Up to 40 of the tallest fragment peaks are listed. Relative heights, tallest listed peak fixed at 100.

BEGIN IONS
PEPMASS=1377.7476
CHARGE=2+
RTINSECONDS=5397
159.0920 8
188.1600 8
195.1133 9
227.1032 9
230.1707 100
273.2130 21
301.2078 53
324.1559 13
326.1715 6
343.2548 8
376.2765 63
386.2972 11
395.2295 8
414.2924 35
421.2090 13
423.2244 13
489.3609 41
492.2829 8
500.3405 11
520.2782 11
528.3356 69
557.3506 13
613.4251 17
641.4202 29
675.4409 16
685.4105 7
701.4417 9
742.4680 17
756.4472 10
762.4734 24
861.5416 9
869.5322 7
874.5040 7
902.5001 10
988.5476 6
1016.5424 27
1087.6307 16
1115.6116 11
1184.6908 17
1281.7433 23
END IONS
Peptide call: [TMT6plex]-ALNLTC[Carbamidomethyl]NVWGDPPPEVSWLK[TMT6plex] [near certain, 99%]
Molecular formula: C121[13C]8H198N28[15N]2O34S; Error: +6.9 ppm; Matched intensity: 90%; Bond coverage: 16 of 19; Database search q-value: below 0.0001; Species: Mus musculus; Precursor neutral mass: 2753.481 Da; Order taken from the database: W9-D11, P14-E15
Matched peaks: 376.2765 y1+ +K[TMT6plex], 489.3609 y2+ +L, 675.4409 y3+ +W, 762.4734 y4+ +S, 861.5416 y5+ +V, 1087.6307 y7+ +PE, 1184.6908 y8+ +P, 1281.7433 y9+ +P, 301.2078 b1+ +[TMT6plex]-A, 414.2924 b2+ +L, 528.3356 b3+ +N, 641.4202 b4+ +L, 742.4680 b5+ +T, 902.5001 b6+ +C[Carbamidomethyl], 1016.5424 b7+ +N, 1115.6116 b8+ +V, 273.2130 a1+, 386.2972 a2+, 500.3405 a3+, 613.4251 a4+, 874.5040 a6+, 988.5476 a7+, 195.1133 internal PP, 227.1032 internal PE, 324.1559 internal PPE, 326.1715 internal PEV, 421.2090 internal PPPE, 423.2244 internal PPEV, 520.2782 internal PPPEV, 159.0920 imm. W, 230.1707 cleaved tag

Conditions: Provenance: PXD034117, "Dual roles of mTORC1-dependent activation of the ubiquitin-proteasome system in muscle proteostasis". Sample: Mus musculus. Gastrocnemius or tibialis anterior lysed in SDC, trypsin digested, TMT 10-plex labeled, high-pH fractionated into 12 fractions; nanoLC (EASY-nLC 1000, C18, 90 min gradient) on Q Exactive HF, HCD. Protease for the digest: trypsin. Measured on Q Exactive HF.